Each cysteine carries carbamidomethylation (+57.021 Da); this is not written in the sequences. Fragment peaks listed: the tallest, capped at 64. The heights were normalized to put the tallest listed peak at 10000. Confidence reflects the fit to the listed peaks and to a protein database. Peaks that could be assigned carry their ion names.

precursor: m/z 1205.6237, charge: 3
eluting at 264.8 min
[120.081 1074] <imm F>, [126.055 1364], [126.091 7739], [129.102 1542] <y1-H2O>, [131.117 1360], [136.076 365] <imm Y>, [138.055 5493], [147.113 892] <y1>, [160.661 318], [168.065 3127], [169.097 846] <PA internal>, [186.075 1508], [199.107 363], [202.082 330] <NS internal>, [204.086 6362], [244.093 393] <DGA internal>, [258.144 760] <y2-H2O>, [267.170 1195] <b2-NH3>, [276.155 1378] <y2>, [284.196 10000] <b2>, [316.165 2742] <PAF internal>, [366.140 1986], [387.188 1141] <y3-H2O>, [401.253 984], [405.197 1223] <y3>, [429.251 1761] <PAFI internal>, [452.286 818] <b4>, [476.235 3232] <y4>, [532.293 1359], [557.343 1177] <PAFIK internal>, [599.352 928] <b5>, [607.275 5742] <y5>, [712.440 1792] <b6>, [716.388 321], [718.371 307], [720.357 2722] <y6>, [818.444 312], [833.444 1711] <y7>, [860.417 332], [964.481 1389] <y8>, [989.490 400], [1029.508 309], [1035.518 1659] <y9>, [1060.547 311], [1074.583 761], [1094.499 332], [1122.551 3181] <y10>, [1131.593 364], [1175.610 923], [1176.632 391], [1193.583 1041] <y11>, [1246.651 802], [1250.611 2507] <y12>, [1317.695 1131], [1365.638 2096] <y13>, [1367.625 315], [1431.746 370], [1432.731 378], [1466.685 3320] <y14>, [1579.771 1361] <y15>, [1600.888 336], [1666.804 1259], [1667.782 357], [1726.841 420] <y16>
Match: [Acetyl]-LKPAFIKPYGTVTAANSSFLTDGASAMLIMAEEK, probability 90% or LK[Acetyl]PAFIKPYGTVTAANSSFLTDGASAMLIMAEEK, probability 5%
Positional isomers that this scan does not fully resolve.
PTMs: acetylation on the N-terminus | Formula: C163H260N38O50S2 | Matched intensity: 59% | Protein match: Trifunctional enzyme subunit beta, mitochondrial (HADHB, P55084) | Position in protein: 292-325

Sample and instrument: Origin (species): Homo sapiens. Sample conditions: material: ejaculated spermatozoa. The protein sample was treated with trypsin for digestion. Fragmented using HCD.